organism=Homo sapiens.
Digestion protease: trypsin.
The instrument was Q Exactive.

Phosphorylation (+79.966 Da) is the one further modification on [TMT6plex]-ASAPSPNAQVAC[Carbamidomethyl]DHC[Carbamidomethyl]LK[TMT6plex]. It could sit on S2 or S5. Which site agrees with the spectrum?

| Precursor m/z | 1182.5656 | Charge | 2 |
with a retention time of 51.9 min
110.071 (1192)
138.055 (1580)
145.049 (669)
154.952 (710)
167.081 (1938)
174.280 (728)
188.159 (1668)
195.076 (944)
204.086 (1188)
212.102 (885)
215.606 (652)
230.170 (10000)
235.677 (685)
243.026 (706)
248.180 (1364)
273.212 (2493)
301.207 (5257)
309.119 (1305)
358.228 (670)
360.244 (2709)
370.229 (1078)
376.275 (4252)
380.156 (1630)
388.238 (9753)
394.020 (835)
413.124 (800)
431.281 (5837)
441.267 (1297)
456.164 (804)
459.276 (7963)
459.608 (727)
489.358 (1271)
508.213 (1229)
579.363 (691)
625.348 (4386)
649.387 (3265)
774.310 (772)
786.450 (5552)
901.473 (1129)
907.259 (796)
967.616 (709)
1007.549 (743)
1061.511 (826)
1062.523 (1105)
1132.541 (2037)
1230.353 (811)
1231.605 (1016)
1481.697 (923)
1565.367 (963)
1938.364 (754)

site: S5 | peptide: [TMT6plex]-ASAPS[Phospho]PNAQVAC[Carbamidomethyl]DHC[Carbamidomethyl]LK[TMT6plex]. When tested against b2 at 388.238 and b3 at 459.276, the placement at S5 holds and the placement at S2 does not.

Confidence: confident, 99%
Peak identities:
* 230.170 = intact tag
* 388.238 = b2
* 459.276 = b3
* 431.281 = a3
* 786.450 = y4
* 301.207 = b1
* 625.348 = b5-98
* 376.275 = y1
* 649.387 = y3
* 360.244 = a2
* 273.212 = a1
* 1132.541 = y7
* 441.267 = b3-18
* 489.358 = y2
* 110.071 = imm(H)
* 901.473 = y5
* 370.229 = b2-18
* 1231.605 = y8
* 212.102 = internal PN
* 1061.511 = y6
* 413.124 = internal C[Carbamidomethyl]DH